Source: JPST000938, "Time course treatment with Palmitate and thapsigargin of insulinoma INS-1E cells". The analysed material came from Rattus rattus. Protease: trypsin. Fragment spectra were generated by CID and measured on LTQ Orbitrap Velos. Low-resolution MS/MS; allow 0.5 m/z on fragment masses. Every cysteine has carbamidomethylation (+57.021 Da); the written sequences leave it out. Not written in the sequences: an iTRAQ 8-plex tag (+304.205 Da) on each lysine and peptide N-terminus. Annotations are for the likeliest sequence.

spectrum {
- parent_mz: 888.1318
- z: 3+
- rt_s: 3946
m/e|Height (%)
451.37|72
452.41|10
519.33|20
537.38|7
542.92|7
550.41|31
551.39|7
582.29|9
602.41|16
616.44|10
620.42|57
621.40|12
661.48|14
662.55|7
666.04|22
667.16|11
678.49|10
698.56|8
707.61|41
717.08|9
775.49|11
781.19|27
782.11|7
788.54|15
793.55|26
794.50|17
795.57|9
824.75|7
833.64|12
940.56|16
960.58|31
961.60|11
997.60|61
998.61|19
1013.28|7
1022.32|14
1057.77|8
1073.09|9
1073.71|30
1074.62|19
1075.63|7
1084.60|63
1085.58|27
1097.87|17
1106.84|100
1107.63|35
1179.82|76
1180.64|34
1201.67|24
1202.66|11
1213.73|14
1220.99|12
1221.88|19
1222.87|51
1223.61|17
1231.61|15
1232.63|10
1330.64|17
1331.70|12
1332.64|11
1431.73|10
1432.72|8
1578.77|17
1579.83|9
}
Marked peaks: 451.37: y1; 452.41: y1 isotope; 519.33: b2; 537.38: b8 2+; 542.92: y7 2+; 550.41: y2; 551.39: y2 isotope; 602.41: b3-H2O; 616.44: y8 2+; 620.42: b3; 621.40: b3 isotope; 661.48: y3-NH3; 662.55: y3-NH3 isotope; 666.04: b10 2+; 678.49: y3; 707.61: b11-H2O 2+; 775.49: y4-H2O; 781.19: b12-H2O 2+; 788.54: b5; 793.55: y4; 794.50: y4 isotope; 824.75: b13-H2O 2+; 833.64: b13 2+; 940.56: y5; 960.58: b7; 961.60: b7 isotope; 997.60: y6; 998.61: y6 isotope; 1013.28: y16-H2O 2+; 1022.32: y16 2+; 1073.71: b8; 1074.62: b8 isotope; 1084.60: y7; 1085.58: y7 isotope; 1106.84: b18 2+; 1201.67: b9; 1202.66: b9 isotope; 1213.73: y8-H2O; 1231.61: y8; 1232.63: y8 isotope; 1330.64: b10; 1331.70: b10 isotope; 1431.73: b11; 1432.72: b11 isotope; 1578.77: b12; 1579.83: b12 isotope
Proposed peptide: TLTPAGDLQETFSGM(+15.99)DQVK (99%)
PTMs: oxidation on M15
Chemical formula: C101[13C]14H188N28[15N]2O39S
Theoretical neutral mass: 2661.3781 Da
Bonds covered: 15 of 18
Order not fixed by the main ion series: T1-L2, P4-A5, G6-D7